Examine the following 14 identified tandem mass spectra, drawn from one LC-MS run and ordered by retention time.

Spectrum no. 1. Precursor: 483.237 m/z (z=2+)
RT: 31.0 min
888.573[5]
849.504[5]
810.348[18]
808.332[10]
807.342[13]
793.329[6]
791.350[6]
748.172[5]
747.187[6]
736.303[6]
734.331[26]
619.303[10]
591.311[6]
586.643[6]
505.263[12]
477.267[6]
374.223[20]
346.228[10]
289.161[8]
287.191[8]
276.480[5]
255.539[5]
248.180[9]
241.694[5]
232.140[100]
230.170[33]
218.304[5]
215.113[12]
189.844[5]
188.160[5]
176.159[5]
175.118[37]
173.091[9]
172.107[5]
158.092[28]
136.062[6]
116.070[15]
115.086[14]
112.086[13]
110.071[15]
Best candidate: (tmt)-GSMNDGR (almost certain, 98%)
Mods: a TMT 6/10/11-plex tag on the N-terminus | Molecular formula: C34[13C]4H65N12[15N]O14S
Peak labels: 112.086: imm. R-NH3, 158.092: y1-NH3, 175.118: y1, 215.113: y2-NH3, 230.170: whole tag, 232.140: y2, 287.191: b1, 346.228: a2, 374.223: b2, 477.267: a3, 505.263: b3, 591.311: a4, 619.303: b4, 734.331: b5, 791.350: b6

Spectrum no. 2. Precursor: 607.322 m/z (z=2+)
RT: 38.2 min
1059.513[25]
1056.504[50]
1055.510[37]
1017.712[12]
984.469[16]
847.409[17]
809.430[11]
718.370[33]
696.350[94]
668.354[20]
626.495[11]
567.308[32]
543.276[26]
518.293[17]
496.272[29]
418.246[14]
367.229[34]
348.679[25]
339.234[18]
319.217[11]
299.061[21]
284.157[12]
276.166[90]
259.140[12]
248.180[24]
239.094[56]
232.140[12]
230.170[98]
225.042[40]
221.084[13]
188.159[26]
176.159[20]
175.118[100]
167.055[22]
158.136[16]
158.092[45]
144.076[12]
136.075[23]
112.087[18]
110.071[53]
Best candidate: (tmt)-HEAEIETR (almost certain, 99%)
Mods: a TMT 6/10/11-plex tag on the N-terminus | Molecular formula: C48[13C]4H85N14[15N]O18
Peak labels: 110.071: imm. H, 112.087: imm. R-NH3, 158.092: y1-NH3, 175.118: y1, 230.170: whole tag, 259.140: y2-NH3, 276.166: y2, 339.234: a1, 348.679: b4(2+), 367.229: b1, 496.272: b2, 518.293: y4, 567.308: b3, 668.354: a4, 696.350: b4, 718.370: y6, 809.430: b5, 847.409: y7

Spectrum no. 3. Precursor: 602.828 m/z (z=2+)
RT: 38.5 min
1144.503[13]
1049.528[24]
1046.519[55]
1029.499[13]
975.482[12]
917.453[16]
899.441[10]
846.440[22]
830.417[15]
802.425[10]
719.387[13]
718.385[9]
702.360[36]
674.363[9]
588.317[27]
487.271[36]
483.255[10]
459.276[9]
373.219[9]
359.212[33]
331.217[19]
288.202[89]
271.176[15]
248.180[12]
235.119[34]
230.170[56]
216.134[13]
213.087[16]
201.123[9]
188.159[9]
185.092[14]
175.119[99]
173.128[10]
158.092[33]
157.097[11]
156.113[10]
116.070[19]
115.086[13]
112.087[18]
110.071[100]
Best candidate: (tmt)-EQTNQSLR (almost certain, 99%)
Mods: a TMT 6/10/11-plex tag on the N-terminus | Molecular formula: C46[13C]4H86N15[15N]O18
Peak labels: 112.087: imm. R-NH3, 158.092: y1-NH3, 173.128: int. SL-CO, 175.119: y1, 201.123: int. SL, 230.170: whole tag, 271.176: y2-NH3, 288.202: y2, 331.217: a1, 359.212: b1, 459.276: a2, 487.271: b2, 588.317: b3, 674.363: a4, 702.360: b4, 718.385: y6, 802.425: a5, 830.417: b5, 846.440: y7, 899.441: b6-H2O, 917.453: b6

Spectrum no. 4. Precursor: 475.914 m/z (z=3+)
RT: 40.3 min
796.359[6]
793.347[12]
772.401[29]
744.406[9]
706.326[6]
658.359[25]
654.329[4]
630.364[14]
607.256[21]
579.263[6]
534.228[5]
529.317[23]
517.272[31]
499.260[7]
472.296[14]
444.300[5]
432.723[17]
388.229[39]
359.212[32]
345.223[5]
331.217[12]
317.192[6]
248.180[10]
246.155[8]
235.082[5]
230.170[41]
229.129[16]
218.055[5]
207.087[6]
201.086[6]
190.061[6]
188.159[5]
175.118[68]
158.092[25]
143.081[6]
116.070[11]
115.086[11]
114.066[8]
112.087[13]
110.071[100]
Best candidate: (tmt)-EIGENHEAAAR (almost certain, 99%)
Mods: a TMT 6/10/11-plex tag on the N-terminus | Molecular formula: C56[13C]4H97N18[15N]O21
Peak labels: 110.071: imm. H, 112.087: imm. R-NH3, 115.086: int. AA-CO, 143.081: int. AA, 158.092: y1-NH3, 175.118: y1, 201.086: int. EA, 229.129: y2-NH3, 230.170: whole tag, 246.155: y2, 317.192: y3, 331.217: a1, 359.212: b1, 388.229: y4, 444.300: a2, 472.296: b2, 499.260: y5-H2O, 517.272: y5, 529.317: b3, 630.364: a4, 654.329: y6, 658.359: b4, 744.406: a5, 772.401: b5

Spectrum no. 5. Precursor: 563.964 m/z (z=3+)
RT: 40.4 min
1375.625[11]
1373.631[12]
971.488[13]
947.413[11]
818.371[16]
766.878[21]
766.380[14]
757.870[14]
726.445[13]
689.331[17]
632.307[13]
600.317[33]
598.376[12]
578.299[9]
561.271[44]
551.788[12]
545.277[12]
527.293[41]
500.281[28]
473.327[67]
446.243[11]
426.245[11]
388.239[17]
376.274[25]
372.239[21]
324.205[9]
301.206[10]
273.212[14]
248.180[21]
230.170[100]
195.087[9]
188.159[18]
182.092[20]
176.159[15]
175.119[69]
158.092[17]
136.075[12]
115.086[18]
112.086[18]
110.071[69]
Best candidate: (tmt)-SEDQEEGGRPK(tmt) (almost certain, 99%)
Mods: a TMT 6/10/11-plex tag on the N-terminus and a TMT 6/10/11-plex tag on K11 | Molecular formula: C64[13C]8H118N18[15N]2O26
Peak labels: 112.086: imm. R-NH3, 230.170: whole tag, 372.239: y5(2+), 376.274: y1, 446.243: b2, 473.327: y2, 561.271: b3, 689.331: b4, 726.445: y5-NH3, 818.371: b5, 947.413: b6

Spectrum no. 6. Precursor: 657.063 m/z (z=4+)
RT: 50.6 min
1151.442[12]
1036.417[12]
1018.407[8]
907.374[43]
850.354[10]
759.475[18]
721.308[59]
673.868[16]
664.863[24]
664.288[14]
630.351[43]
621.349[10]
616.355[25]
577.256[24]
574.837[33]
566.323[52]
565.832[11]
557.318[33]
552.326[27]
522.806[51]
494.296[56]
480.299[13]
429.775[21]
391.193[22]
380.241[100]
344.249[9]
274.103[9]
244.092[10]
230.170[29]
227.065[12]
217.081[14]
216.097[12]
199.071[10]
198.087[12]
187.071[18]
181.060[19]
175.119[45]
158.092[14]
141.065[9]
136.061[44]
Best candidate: (tmt)-K(tmt)GDVEGSQSQDEGEGSGESER (almost certain, 99%)
Mods: a TMT 6/10/11-plex tag on the N-terminus and a TMT 6/10/11-plex tag on K1 | Molecular formula: C98[13C]8H171N29[15N]2O46
Peak labels: 158.092: y1-NH3, 175.119: y1, 187.071: int. EG, 198.087: int. SQ-H2O, 199.071: int. ES-H2O, 216.097: int. SQ, 217.081: int. ES, 230.170: whole tag, 244.092: int. QD, 274.103: int. EGS, 380.241: b3(2+), 391.193: y3, 429.775: b4(2+), 494.296: b5(2+), 522.806: b6(2+), 557.318: b7-H2O(2+), 566.323: b7(2+), 577.256: y5, 621.349: b8-H2O(2+), 630.351: b8(2+), 664.288: y6, 664.863: b9-H2O(2+), 673.868: b9(2+), 721.308: y7, 759.475: b3, 850.354: y8, 907.374: y9, 1018.407: y10-H2O, 1036.417: y10, 1151.442: y11

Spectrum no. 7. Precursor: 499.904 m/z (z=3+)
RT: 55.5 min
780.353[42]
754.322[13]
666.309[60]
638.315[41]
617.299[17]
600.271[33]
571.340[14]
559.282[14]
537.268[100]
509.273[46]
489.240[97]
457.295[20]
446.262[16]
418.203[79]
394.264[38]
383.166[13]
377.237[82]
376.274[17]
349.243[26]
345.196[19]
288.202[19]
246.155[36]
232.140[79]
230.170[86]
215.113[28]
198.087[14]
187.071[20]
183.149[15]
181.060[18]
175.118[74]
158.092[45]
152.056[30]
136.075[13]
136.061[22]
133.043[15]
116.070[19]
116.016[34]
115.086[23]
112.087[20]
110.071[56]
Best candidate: (tmt)-FC(cam)ENTQAGEGR (almost certain, 99%)
Mods: a TMT 6/10/11-plex tag on the N-terminus and carbamidomethylation on C2 | Molecular formula: C58[13C]4H97N18[15N]O22S
Peak labels: 112.087: imm. R-NH3, 133.043: imm. C(cam), 158.092: y1-NH3, 175.118: y1, 187.071: int. GE, 215.113: y2-NH3, 230.170: whole tag, 232.140: y2, 349.243: a1, 377.237: b1, 418.203: y4, 489.240: y5, 509.273: a2, 537.268: b2, 600.271: y6-NH3, 617.299: y6, 638.315: a3, 666.309: b3, 780.353: b4

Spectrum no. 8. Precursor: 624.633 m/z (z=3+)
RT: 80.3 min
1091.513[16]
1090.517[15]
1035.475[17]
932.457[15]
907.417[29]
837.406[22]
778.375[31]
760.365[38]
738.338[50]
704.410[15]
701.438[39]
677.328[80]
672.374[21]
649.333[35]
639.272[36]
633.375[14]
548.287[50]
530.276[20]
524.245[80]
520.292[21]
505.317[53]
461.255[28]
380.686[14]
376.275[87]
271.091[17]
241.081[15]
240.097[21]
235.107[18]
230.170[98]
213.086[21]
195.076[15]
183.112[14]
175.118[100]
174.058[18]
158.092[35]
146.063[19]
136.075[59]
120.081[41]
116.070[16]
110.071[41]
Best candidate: (tmt)-SSGSETEQVVDFSDR (almost certain, 99%)
Mods: a TMT 6/10/11-plex tag on the N-terminus | Molecular formula: C74[13C]4H123N20[15N]O32
Peak labels: 120.081: imm. F, 158.092: y1-NH3, 175.118: y1, 230.170: whole tag, 235.107: int. FS, 461.255: b3, 520.292: a4, 524.245: y4, 530.276: b4-H2O, 548.287: b4, 639.272: y5, 649.333: a5, 677.328: b5, 738.338: y6, 760.365: b6-H2O, 778.375: b6, 837.406: y7, 907.417: b7, 1035.475: b8

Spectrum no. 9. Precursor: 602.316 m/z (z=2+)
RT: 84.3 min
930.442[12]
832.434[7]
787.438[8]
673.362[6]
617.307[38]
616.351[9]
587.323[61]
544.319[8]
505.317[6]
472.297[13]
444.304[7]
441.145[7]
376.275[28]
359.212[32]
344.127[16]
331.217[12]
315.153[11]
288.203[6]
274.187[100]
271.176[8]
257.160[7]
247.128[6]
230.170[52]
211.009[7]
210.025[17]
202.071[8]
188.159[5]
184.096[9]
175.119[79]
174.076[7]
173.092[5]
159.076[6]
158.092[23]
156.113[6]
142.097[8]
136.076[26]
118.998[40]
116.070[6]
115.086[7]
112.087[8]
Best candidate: (tmt)-ELDPMDVR (highly likely, 95%)
Mods: a TMT 6/10/11-plex tag on the N-terminus | Molecular formula: C48[13C]4H87N12[15N]O17S
Peak labels: 112.087: imm. R-NH3, 158.092: y1-NH3, 175.119: y1, 230.170: whole tag, 257.160: y2-NH3, 274.187: y2, 331.217: a1, 344.127: int. DPM, 359.212: b1, 444.304: a2, 472.297: b2, 587.323: b3, 617.307: y5, 930.442: b6

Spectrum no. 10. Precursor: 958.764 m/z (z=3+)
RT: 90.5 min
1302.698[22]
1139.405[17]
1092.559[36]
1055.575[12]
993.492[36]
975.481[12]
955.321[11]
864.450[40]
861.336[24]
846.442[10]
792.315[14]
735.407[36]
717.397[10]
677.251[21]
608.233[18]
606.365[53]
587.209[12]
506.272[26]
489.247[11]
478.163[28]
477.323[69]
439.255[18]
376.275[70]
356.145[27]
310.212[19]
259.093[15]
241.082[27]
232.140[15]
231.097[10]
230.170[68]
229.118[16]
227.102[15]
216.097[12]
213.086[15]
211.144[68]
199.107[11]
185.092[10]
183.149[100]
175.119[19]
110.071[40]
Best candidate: (ac)-AAPEEHDS(ph)PTEASQPIVEEEETK(tmt) (highly likely, 95%)
Mods: acetylation on the N-terminus, phosphorylation on S8 and a TMT 6/10/11-plex tag on K23 | Molecular formula: C115[13C]4H186N28[15N]O51P
Peak labels: 110.071: imm. H, 183.149: int. PI-CO, 185.092: b2, 199.107: int. PT, 211.144: int. PI, 213.086: int. TE-H2O, 216.097: int. SQ, 227.102: int. PE, 229.118: int. VE, 230.170: whole tag, 231.097: int. TE, 241.082: int. EE-H2O, 259.093: int. EE, 310.212: int. PIV, 356.145: int. PEE, 376.275: y1, 439.255: int. PIVE, 477.323: y2, 606.365: y3, 608.233: int. PEEHD, 717.397: y4-H2O, 735.407: y4, 792.315: b7, 846.442: y5-H2O, 861.336: b8-H3PO4, 864.450: y5, 975.481: y6-H2O, 993.492: y6, 1092.559: y7, 1139.405: b10-H2O, 1302.698: y9

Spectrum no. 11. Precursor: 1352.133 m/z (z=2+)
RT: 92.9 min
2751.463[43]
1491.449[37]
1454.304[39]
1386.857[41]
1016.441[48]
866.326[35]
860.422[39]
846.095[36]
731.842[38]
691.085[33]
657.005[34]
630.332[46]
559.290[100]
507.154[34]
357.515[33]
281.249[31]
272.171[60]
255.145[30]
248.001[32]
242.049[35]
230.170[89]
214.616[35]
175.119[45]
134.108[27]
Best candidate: (tmt)-AEEATEAQEVVEATPEGAC(cam)TEPR (highly likely, 90%)
Mods: a TMT 6/10/11-plex tag on the N-terminus and carbamidomethylation on C19 | Molecular formula: C108[13C]4H180N29[15N]O45S
Peak labels: 175.119: y1, 230.170: whole tag, 255.145: y2-NH3, 272.171: y2, 559.290: b3, 630.332: b4, 860.422: b6, 1016.441: y9

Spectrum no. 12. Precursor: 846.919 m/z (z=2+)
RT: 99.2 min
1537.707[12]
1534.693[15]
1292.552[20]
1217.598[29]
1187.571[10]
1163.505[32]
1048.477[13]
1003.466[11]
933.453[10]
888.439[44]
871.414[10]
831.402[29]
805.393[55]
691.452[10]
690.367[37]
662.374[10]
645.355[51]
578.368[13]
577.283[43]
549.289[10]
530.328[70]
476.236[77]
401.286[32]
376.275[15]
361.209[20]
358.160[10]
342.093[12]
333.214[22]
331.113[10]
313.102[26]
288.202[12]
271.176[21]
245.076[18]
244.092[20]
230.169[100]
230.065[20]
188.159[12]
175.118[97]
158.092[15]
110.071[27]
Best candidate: (tmt)-MDTIDQDDELIR (almost certain, 99%)
Mods: a TMT 6/10/11-plex tag on the N-terminus | Molecular formula: C67[13C]4H118N17[15N]O27S
Peak labels: 158.092: y1-NH3, 175.118: y1, 230.169: whole tag, 244.092: int. DQ, 245.076: int. DE, 271.176: y2-NH3, 288.202: y2, 333.214: a1, 358.160: int. DEL, 361.209: b1, 401.286: y3, 476.236: b2, 530.328: y4, 549.289: a3, 577.283: b3, 645.355: y5, 662.374: a4, 690.367: b4, 805.393: b5, 871.414: y7-NH3, 888.439: y7, 933.453: b6, 1003.466: y8, 1048.477: b7, 1163.505: b8, 1217.598: y10, 1292.552: b9

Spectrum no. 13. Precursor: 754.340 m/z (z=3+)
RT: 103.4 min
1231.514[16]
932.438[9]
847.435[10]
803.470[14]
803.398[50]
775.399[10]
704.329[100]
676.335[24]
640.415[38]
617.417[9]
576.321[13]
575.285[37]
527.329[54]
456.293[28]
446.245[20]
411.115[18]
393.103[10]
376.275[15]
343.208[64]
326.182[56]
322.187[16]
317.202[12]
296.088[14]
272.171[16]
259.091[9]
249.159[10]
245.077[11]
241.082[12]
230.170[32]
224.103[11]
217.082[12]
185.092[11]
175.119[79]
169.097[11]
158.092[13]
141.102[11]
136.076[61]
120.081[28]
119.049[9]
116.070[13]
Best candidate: (tmt)-SEEEVES(ph)DDEYLALPAR (almost certain, 99%)
Mods: a TMT 6/10/11-plex tag on the N-terminus and phosphorylation on S7 | Molecular formula: C90[13C]4H147N21[15N]O40P
Peak labels: 136.076: imm. Y, 141.102: int. PA-CO, 158.092: y1-NH3, 169.097: int. PA, 175.119: y1, 217.082: int. DE-CO, 230.170: whole tag, 241.082: int. EE-H2O, 245.077: int. DE, 259.091: int. EE, 317.202: b1, 326.182: y3-NH3, 343.208: y3, 446.245: b2, 456.293: y4, 527.329: y5, 575.285: b3, 640.415: y6, 676.335: a4, 704.329: b4, 775.399: a5, 803.398: b5, 803.470: y7, 932.438: b6, 1231.514: b9-H3PO4

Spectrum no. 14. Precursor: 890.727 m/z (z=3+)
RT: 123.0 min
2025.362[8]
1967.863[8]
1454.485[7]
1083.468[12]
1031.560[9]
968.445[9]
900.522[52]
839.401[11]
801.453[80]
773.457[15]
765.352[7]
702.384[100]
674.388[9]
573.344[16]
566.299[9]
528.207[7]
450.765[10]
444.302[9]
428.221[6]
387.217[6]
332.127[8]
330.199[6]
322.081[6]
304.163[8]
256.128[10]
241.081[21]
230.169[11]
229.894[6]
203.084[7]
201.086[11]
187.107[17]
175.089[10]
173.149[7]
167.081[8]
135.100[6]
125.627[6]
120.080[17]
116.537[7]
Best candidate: (tmt)-TLEEVVMAEEEDEGTDRPGS(ph)PA (highly likely, 95%)
Mods: a TMT 6/10/11-plex tag on the N-terminus and phosphorylation on S20 | Molecular formula: C104[13C]4H174N26[15N]O47PS
Peak labels: 175.089: int. MA-CO, 187.107: y2, 201.086: int. AE, 203.084: int. MA, 230.169: whole tag, 256.128: y3-H3PO4, 322.081: int. PGS(ph), 332.127: int. MAE, 444.302: b2, 566.299: y6-H3PO4, 573.344: b3, 674.388: a4, 702.384: b4, 773.457: a5, 801.453: b5, 839.401: y9-H3PO4, 900.522: b6, 968.445: y10-H3PO4, 1031.560: b7, 1083.468: y11-H3PO4

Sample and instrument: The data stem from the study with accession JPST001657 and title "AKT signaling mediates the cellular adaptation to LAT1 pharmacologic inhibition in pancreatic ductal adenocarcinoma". The sample originates from Homo sapiens. Protease: trypsin. Measurements were performed with Q Exactive as the instrument.